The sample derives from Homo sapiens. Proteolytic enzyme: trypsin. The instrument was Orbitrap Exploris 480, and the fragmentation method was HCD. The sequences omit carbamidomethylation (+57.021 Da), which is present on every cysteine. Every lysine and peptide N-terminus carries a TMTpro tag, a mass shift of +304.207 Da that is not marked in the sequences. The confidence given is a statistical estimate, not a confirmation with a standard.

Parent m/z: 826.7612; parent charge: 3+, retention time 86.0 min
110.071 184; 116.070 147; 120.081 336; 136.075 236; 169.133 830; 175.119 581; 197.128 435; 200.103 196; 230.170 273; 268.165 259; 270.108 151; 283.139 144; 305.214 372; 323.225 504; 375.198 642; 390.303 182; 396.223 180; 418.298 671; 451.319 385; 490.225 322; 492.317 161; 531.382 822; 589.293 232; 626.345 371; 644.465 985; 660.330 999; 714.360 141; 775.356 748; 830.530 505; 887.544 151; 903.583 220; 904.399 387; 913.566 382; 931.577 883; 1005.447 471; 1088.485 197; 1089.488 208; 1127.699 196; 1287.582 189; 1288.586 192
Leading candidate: ILLQ[+0.9840]GTPVAQM[+15.9949]TEDAVDAER - high
PTMs: deamidation on Q4 and oxidation on M11
Calculated mass: 2477.2644 Da
Precursor error: -1.1 ppm
Matched intensity: 79%
Peak identities:
110.071 184 ?; 116.070 147 ?; 120.081 336 ?; 136.075 236 ?; 169.133 830 internal PV-CO; 175.119 581 y1; 197.128 435 internal PV; 200.103 196 internal AQ; 230.170 273 ?; 268.165 259 internal PVA; 270.108 151 ?; 283.139 144 ?; 305.214 372 intact tag; 323.225 504 ?; 375.198 642 y3; 390.303 182 a1; 396.223 180 internal PVAQ; 418.298 671 b1; 451.319 385 ?; 490.225 322 y4; 492.317 161 ?; 531.382 822 b2; 589.293 232 y5; 626.345 371 ?; 644.465 985 b3; 660.330 999 y6; 714.360 141 ?; 775.356 748 y7; 830.530 505 b5; 887.544 151 ?; 903.583 220 a6; 904.399 387 y8; 913.566 382 b6-H2O; 931.577 883 b6; 1005.447 471 y9; 1088.485 197 y10-CH4SO; 1089.488 208 y10-CH4SO 13C; 1127.699 196 b8; 1287.582 189 y12-CH4SO; 1288.586 192 y12-CH4SO 13C